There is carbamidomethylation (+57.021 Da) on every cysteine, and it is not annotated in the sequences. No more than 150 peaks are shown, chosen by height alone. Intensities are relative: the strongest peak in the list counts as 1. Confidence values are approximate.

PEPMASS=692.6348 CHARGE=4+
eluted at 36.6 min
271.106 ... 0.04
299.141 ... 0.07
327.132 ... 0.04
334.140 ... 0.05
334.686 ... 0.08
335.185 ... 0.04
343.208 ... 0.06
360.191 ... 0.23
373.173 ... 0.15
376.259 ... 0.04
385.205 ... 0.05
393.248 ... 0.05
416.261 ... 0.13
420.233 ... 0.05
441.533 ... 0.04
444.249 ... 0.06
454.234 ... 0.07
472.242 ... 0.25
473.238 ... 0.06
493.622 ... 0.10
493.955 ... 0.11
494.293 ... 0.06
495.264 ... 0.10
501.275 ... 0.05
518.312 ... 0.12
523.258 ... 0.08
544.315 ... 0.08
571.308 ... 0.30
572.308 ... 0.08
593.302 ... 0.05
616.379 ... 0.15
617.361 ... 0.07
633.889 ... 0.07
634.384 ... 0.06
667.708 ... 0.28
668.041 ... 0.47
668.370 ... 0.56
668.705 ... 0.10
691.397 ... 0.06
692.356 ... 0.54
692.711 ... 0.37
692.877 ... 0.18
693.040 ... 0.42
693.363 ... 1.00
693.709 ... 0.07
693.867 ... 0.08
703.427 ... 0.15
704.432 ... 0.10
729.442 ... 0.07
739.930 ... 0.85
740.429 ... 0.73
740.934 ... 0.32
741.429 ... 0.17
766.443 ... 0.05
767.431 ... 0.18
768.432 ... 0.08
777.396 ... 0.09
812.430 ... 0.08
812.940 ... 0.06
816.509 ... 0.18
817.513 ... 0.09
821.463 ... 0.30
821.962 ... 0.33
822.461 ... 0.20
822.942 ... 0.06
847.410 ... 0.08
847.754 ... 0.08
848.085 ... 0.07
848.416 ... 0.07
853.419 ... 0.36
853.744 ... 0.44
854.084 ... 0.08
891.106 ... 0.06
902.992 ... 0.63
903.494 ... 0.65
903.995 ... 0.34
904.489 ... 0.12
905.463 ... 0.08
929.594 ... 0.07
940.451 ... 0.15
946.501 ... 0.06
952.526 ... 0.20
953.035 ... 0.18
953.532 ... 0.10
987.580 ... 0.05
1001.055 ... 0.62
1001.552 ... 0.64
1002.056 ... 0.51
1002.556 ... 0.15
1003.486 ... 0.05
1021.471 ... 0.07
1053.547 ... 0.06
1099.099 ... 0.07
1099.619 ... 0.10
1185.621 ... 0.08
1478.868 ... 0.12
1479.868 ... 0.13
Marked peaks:
- y4, 518.312
- y6 +GK, 703.427
- y7 +L, 816.509
- y8 +I, 929.594
- y11(2+) +VTH, 633.889
- y13 +PD, 1478.868
- y13(2+), 739.930
- y13(3+), 493.622
- y14(2+) +Y, 821.463
- y15(2+) +Y, 902.992
- y16(2+) +V, 952.526
- y17(2+) +P, 1001.055
- y17(3+), 667.708
- b4, 373.173
- b5 +V, 472.242
- b6 +V, 571.308
- b8 +PV, 767.431
- b5-H2O, 454.234
- a5, 444.249
- YY-CO internal, 299.141
- YY internal, 327.132
- PVY internal, 360.191
- VPVP internal, 393.248
- PVYY internal, 523.258
- y13(3+) isotope, 493.955
- y13(3+) 2nd isotope, 494.293
- b6 isotope, 572.308
- y17(3+) isotope, 668.041
- y6 isotope, 704.432
- y13(2+) isotope, 740.429
- y13(2+) 2nd isotope, 740.934
- y13(2+) 3rd isotope, 741.429
- b8 isotope, 768.432
- y7 isotope, 817.513
- y14(2+) isotope, 821.962
- y14(2+) 2nd isotope, 822.461
- y15(2+) isotope, 903.494
- y15(2+) 2nd isotope, 903.995
- y15(2+) 3rd isotope, 904.489
- y16(2+) isotope, 953.035
- y16(2+) 2nd isotope, 953.532
- y17(2+) isotope, 1001.552
- y17(2+) 2nd isotope, 1002.056
- y17(2+) 3rd isotope, 1002.556
- y13 isotope, 1479.868
Best candidate: SGVEVVPVPVYYPDVTHILGKPVFR (confident, 99%)
Mods: none; Molecular formula: C132H203N31O34; Calculated monoisotopic mass: 2766.5109 Da; Precursor error: -0.3 ppm; Explained intensity: 60%; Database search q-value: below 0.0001; Residues whose order the peaks leave open: S1-E4, P7-V8, P13-D14, V15-H17, G20-K21, P22-R25

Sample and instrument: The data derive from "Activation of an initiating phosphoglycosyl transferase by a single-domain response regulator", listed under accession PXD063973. Organism of origin: Myxococcus xanthus DK 1622. Sample details: strain: DK1622 background; material: cells. Digestion was done with trypsin. Data were collected with HCD fragmentation on Orbitrap Exploris 480.